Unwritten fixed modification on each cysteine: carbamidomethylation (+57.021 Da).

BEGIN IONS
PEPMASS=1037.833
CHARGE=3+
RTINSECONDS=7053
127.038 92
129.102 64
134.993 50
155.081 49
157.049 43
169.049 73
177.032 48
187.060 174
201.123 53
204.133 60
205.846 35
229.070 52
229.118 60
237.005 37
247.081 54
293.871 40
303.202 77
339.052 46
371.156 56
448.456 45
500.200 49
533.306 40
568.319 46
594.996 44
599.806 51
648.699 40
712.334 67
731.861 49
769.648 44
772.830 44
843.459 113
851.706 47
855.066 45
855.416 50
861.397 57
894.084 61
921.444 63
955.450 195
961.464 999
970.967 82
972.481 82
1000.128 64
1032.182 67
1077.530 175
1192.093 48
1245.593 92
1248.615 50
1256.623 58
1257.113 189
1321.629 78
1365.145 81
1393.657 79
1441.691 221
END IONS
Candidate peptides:
  LDPGSEETQTLVREYFSWEGAFQHVGK via the M+1 peak - 0.90
Modified residues: none | Molecular formula: C140H204N36O45 | Calculated mass: 3109.4781 Da | Cleavages seen: 10 of 26 | From protein: Elongation factor 1-gamma (EEF1G, P26641) | Species: Homo sapiens | Order not shown by the fragments: L1-D2, P3-E6, T8-Q9, T10-F16, S17-W18, G20-F22, Q23-H24, G26-K27
Peak assignments:
  204.133 y2
  303.202 y3
  568.319 y5
  843.459 y8
  972.481 y9
  1245.593 y11
  1077.530 y18^2
  1192.093 y20^2
  1256.623 y21^2
  1441.691 y25^2
  229.118 b2
  129.102 y1-H2O
  955.450 y9-NH3
  961.464 y16-H2O^2
  201.123 a2
  155.081 int. PG
  371.156 int. PGSE
  500.200 int. PGSEE

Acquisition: Source species: Homo sapiens. The sample: strain: HEK293; material: cells; method: affinity purification LC-MS/MS, Q Exactive; treatment: Nematostella GW182 full-length bait. Protein cleavage by trypsin. Fragmentation used: HCD.